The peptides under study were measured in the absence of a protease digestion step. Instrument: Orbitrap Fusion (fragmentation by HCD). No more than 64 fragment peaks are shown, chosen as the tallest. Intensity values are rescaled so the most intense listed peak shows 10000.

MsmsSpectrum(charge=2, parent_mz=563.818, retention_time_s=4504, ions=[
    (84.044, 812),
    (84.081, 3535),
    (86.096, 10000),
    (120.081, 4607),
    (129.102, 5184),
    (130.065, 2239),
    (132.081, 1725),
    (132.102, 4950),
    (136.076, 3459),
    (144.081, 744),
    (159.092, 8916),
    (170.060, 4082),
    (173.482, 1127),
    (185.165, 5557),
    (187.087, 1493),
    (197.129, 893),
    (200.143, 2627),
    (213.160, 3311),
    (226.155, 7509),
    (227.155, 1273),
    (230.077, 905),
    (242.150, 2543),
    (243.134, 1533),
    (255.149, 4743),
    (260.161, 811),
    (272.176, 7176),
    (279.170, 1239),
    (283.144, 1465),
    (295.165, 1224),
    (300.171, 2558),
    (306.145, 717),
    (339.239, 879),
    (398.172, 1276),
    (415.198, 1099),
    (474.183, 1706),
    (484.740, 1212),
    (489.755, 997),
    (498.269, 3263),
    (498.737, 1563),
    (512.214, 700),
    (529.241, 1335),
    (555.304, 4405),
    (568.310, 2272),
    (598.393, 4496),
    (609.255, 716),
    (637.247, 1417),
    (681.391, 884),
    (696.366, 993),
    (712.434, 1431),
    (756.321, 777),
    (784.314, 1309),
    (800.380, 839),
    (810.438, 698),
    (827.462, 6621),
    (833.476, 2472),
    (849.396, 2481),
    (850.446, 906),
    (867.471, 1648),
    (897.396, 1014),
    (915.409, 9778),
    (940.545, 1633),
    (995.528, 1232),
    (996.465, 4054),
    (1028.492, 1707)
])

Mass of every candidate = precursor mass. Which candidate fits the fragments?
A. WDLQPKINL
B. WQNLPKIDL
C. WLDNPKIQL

Choice C, WLDNPKIQL.

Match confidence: very strong, 99%
Explained peaks:
84.044 → Imm-Q-NH3
84.081 → Imm-K-NH3
86.096 → Imm-L/I
132.102 → y1
159.092 → Imm-W
226.155 → internal-PK
230.077 → internal-DN
242.150 → y2-H2O
243.134 → y2-NH3
260.161 → y2
272.176 → a2
300.171 → b2
339.239 → internal-PKI
415.198 → b3
489.755 → b8-NH3 2+
498.269 → b8 2+
512.214 → b4-NH3
529.241 → b4
555.304 → precursor-NH3 2+
598.393 → y5
712.434 → y6
810.438 → y7-NH3
827.462 → y7
850.446 → b7-NH3
867.471 → b7
940.545 → y8
995.528 → b8
Probably co-isolated: VLDDKDYFL (2+), giving b2 213.160, y2 279.170, y6 800.380, b7 849.396, y7 915.409, b8 996.465, y8 1028.492